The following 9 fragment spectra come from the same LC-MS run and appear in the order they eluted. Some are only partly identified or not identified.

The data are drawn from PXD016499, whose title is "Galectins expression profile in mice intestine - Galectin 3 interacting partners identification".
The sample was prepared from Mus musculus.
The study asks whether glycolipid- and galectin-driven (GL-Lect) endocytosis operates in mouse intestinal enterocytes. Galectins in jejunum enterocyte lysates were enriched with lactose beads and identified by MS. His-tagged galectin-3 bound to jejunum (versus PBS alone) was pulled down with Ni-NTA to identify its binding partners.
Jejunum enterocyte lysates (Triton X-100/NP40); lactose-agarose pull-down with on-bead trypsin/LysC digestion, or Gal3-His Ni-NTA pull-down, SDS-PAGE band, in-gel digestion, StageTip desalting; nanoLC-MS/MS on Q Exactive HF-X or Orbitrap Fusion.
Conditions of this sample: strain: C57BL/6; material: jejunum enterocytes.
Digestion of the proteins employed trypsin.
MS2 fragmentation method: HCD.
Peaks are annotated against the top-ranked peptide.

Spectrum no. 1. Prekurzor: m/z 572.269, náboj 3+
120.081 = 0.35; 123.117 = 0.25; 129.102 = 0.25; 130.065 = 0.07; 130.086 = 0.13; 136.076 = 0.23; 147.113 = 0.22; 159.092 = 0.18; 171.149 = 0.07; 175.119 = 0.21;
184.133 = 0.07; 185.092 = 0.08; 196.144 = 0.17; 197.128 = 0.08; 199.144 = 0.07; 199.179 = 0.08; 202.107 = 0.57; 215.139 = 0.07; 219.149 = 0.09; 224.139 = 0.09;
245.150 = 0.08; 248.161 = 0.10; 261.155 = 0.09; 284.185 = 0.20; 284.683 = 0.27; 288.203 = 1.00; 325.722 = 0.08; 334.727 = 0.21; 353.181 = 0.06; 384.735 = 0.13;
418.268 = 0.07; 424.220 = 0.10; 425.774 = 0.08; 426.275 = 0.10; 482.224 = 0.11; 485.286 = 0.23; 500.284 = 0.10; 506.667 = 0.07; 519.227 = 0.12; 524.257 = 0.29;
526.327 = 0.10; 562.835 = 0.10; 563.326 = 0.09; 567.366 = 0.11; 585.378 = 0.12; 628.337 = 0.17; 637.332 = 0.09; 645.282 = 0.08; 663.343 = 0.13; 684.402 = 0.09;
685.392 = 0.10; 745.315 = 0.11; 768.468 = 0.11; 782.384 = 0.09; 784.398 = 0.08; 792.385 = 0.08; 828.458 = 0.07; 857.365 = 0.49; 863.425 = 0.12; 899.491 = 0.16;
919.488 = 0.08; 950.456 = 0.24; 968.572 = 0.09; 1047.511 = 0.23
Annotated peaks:
F immonium: 120.081
y(1)-H2O: 129.102
y(1)-NH3: 130.086
Y immonium: 136.076
y(1): 147.113
W immonium: 159.092
y(2): 261.155
y(3): 424.220
b(4): 519.227
y(5): 637.332
b(6): 745.315
y(6): 784.398
Proposed sequence: LDH(ox)HPEWFNVYNK - unlikely, 35% or LDHH(ox)PEWFNVYNK - unlikely, 35% or other - unlikely, 30%
Same sequence; the site is what is uncertain.

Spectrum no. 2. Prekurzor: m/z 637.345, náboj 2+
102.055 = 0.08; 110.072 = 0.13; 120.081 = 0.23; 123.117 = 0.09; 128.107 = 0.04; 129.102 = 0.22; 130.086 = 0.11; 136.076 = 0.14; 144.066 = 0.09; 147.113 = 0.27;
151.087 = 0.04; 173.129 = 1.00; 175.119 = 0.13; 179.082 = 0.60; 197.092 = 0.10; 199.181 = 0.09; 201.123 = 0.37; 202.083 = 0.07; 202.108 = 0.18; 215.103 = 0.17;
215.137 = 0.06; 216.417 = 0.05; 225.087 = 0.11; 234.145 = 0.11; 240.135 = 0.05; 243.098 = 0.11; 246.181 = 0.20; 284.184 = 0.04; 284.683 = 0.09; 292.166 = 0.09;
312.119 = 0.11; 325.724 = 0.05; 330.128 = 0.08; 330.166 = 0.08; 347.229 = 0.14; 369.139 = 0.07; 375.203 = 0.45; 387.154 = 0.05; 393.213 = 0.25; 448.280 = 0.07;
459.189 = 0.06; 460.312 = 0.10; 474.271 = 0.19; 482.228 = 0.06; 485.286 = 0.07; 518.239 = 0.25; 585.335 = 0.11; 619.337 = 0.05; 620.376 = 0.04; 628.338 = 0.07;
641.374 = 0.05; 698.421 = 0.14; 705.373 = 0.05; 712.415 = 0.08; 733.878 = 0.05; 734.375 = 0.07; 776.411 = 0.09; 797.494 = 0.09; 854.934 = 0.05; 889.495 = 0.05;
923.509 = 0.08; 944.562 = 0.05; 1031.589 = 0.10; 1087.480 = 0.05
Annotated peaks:
E immonium: 102.055
H immonium: 110.072
F immonium: 120.081
y(1)-H2O: 129.102
y(1)-NH3: 130.086
a(1): 144.066
y(1): 147.113
a(2): 215.103
b(2)-H2O: 225.087
y(2): 234.145
b(2): 243.098
b(3)-H2O: 312.119
b(3): 330.128
y(3): 347.229
y(4): 448.280
b(4)-H2O: 459.189
y(5): 585.335
precursor-H2O^2: 628.338
y(6): 698.421
y(7): 797.494
y(8): 944.562
y(9): 1031.589
Proposed sequence: (ac)-EASFVLHTISK - likely, 70% or other - unlikely, 30%

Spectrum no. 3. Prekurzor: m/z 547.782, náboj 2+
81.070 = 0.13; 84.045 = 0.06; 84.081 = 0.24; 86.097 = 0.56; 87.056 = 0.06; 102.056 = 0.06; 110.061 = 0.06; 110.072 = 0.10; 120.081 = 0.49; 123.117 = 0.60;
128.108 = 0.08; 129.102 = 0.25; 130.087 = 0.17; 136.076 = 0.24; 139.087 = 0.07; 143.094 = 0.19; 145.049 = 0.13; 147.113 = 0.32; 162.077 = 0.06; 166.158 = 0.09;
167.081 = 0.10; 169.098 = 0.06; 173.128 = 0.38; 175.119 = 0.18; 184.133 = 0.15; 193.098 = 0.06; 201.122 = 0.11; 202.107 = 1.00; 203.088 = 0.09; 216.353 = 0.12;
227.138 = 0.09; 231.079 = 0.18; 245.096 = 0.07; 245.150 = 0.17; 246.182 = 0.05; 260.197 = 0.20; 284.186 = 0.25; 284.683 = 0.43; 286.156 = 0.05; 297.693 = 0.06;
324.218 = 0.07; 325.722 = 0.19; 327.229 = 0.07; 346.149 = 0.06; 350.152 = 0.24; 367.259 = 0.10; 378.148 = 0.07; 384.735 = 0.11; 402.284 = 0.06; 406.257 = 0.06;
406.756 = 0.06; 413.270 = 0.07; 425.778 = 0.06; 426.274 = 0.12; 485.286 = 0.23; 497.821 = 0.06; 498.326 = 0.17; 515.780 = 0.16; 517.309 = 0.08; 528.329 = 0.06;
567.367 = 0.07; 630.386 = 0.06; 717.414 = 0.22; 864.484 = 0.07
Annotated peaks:
E-H2O immonium: 84.045
K-NH3 immonium: 84.081
L/I immonium: 86.097
E immonium: 102.056
F immonium: 120.081
y(1)-H2O: 129.102
y(1)-NH3: 130.087
y(1): 147.113
b(2)-CH4SO: 167.081
b(2): 231.079
y(2): 260.197
a(3): 350.152
b(3): 378.148
precursor-CH4SO^2: 515.780
y(7): 717.414
y(8): 864.484
Proposed sequence: (+26)-M(ox)GFGGTLEIK - unlikely, 35% or other - likely, 65%

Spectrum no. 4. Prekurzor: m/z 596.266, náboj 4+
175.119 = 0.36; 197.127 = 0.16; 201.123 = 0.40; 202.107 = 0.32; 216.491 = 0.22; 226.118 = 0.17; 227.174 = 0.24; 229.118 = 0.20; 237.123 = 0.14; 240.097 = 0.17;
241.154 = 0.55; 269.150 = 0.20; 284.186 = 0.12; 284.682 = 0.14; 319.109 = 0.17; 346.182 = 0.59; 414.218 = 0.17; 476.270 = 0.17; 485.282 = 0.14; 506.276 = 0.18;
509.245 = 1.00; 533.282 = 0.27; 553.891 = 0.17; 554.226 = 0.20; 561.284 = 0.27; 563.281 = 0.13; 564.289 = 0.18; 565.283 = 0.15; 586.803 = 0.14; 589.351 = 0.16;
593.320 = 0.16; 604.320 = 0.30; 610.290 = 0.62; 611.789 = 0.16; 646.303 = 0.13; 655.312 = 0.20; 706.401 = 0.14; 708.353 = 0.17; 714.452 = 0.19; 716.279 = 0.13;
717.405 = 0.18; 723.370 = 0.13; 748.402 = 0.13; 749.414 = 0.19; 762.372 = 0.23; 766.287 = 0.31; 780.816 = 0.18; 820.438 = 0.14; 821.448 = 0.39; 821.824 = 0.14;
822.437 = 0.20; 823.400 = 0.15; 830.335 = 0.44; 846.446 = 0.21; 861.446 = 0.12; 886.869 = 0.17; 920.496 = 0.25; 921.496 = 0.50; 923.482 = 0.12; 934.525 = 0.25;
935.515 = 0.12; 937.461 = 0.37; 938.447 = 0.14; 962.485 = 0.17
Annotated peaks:
y(1): 175.119
y(3): 346.182
b(4): 414.218
y(4): 509.245
b(5): 561.284
y(5): 610.290
b(6): 708.353
b(12)^2: 716.279
y(6): 723.370
y(13)^2: 780.816
b(14)-NH3^2: 821.824
b(14)^2: 830.335
b(15)^2: 886.869
Proposed sequence: KPGMFFNPEESELDLTYGNR + a calcium ion in place of two protons (+37.947 Da) (site open) - probable, 90%

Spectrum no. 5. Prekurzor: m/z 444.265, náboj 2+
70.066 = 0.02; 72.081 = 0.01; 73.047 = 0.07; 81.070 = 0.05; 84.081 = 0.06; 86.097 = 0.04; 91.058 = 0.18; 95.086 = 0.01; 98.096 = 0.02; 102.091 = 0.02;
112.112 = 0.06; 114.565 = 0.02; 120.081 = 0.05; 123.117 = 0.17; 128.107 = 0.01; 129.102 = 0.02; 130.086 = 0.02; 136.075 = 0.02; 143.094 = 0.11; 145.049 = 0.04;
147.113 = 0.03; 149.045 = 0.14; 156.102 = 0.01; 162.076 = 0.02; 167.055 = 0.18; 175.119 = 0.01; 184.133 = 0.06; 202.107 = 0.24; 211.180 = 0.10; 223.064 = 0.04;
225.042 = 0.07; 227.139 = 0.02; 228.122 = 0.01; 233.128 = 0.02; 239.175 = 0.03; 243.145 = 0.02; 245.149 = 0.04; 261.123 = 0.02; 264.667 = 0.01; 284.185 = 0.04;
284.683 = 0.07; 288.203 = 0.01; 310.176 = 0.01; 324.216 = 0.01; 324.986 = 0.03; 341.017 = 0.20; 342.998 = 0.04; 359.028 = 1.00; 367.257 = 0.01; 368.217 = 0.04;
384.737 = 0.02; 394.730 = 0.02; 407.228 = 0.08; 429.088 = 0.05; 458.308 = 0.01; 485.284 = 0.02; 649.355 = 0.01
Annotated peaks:
P immonium: 70.066
V immonium: 72.081
K-NH3 immonium: 84.081
L/I immonium: 86.097
a(1): 112.112
y(1)-H2O: 129.102
y(1)-NH3: 130.086
Y immonium: 136.075
y(1): 147.113
a(2): 211.180
b(2): 239.175
y(2): 310.176
b(3): 368.217
y(3): 407.228
y(5): 649.355
Proposed sequence: (+26)-IVEIPYK - possible, 40% or other - possible, 60%

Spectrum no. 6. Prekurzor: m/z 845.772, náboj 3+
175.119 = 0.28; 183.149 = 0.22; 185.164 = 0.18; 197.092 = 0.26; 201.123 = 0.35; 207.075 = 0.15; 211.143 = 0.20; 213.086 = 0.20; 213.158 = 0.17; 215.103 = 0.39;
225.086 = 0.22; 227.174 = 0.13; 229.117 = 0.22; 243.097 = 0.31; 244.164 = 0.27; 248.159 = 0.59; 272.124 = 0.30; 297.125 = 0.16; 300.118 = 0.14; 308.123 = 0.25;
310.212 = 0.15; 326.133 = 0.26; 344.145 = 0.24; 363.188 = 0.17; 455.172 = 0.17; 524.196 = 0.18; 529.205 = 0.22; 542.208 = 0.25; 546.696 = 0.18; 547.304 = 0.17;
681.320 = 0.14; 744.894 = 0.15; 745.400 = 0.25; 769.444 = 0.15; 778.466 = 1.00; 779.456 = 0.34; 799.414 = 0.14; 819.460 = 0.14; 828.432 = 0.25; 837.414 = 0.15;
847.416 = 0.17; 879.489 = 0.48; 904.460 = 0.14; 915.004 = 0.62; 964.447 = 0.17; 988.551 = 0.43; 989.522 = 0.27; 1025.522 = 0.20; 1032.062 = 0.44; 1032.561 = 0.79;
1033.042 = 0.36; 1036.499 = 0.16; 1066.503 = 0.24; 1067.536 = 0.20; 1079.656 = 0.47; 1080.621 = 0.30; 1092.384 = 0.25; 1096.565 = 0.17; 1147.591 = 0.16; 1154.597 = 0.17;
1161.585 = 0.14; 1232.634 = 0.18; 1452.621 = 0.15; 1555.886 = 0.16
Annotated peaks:
a(2): 215.103
b(2)-H2O: 225.086
b(2): 243.097
y(2): 248.159
internal SDP: 300.118
b(3)-H2O: 326.133
b(3): 344.145
y(3): 363.188
b(4)-H2O: 455.172
b(5)-H2O: 542.208
y(5): 547.304
y(14)-H2O^2: 769.444
y(14)^2: 778.466
y(16)^2: 879.489
y(17)^2: 915.004
y(18)^2: 988.551
y(19)^2: 1032.062
y(19)^2 M+1: 1032.561
y(20)^2: 1096.565
Proposed sequence: (ac)-EATESFASDPILYRPVAVALDTK - unlikely, 30% or other - likely, 70%

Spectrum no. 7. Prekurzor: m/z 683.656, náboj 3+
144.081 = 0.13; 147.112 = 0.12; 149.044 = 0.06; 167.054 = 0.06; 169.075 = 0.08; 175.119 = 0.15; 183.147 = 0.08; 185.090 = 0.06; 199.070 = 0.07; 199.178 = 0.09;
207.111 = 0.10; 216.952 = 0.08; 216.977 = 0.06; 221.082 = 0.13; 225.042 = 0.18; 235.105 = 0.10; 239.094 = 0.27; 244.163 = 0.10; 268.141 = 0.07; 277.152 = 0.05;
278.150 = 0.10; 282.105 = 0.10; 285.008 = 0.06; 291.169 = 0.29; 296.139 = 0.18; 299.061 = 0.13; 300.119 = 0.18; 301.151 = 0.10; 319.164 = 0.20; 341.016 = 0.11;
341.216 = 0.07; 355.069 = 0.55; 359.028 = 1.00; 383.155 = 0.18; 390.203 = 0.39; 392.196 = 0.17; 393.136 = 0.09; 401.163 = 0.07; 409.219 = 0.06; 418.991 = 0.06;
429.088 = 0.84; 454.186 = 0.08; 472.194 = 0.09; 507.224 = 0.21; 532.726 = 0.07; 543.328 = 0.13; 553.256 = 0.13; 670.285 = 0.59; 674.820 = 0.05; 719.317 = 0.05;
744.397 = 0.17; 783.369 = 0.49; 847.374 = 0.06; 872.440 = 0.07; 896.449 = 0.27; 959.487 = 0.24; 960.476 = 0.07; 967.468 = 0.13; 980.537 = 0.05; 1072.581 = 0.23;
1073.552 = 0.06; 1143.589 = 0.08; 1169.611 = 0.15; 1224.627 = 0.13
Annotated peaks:
y(1): 147.112
y(2): 278.150
internal PSD-H2O: 282.105
a(2): 291.169
internal PSD: 300.119
b(2)-H2O: 301.151
b(2): 319.164
b(3): 390.203
y(3): 392.196
internal PSDT: 401.163
y(4): 507.224
b(4): 553.256
y(5): 670.285
y(6): 783.369
y(7): 896.449
Proposed sequence: (ac)-LYAYEPSDTALLYDNMK - probable, 90%

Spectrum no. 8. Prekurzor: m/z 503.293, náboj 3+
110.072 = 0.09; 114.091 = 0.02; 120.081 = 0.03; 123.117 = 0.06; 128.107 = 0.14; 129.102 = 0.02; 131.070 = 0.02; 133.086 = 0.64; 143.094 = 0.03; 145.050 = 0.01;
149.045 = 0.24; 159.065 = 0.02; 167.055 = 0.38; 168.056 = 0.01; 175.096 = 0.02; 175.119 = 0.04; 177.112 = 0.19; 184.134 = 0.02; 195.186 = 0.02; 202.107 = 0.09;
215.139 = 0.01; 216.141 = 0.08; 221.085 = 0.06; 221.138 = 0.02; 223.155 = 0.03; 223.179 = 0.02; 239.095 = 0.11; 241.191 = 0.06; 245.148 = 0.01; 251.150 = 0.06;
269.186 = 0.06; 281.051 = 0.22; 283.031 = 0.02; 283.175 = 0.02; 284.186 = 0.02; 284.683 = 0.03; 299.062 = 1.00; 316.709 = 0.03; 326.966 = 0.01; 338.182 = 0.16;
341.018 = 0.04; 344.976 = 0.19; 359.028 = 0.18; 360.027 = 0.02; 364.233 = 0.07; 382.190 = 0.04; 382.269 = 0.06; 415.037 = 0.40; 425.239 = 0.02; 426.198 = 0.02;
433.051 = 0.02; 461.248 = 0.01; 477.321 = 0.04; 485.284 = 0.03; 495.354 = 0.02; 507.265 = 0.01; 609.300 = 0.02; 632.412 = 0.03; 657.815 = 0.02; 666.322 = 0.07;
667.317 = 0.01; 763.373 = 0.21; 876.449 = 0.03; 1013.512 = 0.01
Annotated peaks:
H immonium: 110.072
a(1): 128.107
y(1): 175.119
a(2): 241.191
b(2): 269.186
b(5)^2: 316.709
y(2): 338.182
y(7)^2: 382.190
b(3): 382.269
b(4): 495.354
y(9)^2: 507.265
y(5): 609.300
b(5): 632.412
y(6): 666.322
y(7): 763.373
y(8): 876.449
y(9): 1013.512
Proposed sequence: (ac)-LLLIHLPGGVDYR - likely, 80% or other - unlikely, 20%

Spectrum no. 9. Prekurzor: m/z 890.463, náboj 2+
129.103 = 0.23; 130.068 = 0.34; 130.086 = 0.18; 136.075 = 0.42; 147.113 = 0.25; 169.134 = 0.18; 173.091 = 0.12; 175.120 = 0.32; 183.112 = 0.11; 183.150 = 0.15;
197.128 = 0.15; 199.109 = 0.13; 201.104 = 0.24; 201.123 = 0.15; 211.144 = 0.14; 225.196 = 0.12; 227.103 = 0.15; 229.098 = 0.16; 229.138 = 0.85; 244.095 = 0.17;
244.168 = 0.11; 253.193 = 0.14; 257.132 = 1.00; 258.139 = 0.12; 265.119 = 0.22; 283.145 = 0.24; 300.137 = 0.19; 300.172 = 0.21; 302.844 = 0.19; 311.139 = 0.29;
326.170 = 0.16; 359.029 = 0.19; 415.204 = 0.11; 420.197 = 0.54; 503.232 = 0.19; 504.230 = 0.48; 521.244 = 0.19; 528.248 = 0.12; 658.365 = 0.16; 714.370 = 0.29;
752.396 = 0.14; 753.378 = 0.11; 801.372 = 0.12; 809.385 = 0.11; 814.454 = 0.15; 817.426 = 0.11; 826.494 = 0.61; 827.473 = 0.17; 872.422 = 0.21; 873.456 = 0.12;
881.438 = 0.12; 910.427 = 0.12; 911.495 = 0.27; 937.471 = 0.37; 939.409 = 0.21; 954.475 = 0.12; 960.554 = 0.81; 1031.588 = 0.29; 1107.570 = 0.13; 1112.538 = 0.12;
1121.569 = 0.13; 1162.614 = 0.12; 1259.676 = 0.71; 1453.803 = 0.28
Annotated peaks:
y(1)-H2O: 129.103
y(1)-NH3: 130.086
Y immonium: 136.075
y(1): 147.113
a(2): 229.138
b(2): 257.132
internal PMA: 300.137
b(3): 420.197
b(4)-H2O: 503.232
b(4): 521.244
y(9): 960.554
y(10): 1031.588
y(12): 1259.676
Proposed sequence: (+26)-VMYTPMAPGNYLIGVK - possible, 40% or other - possible, 60%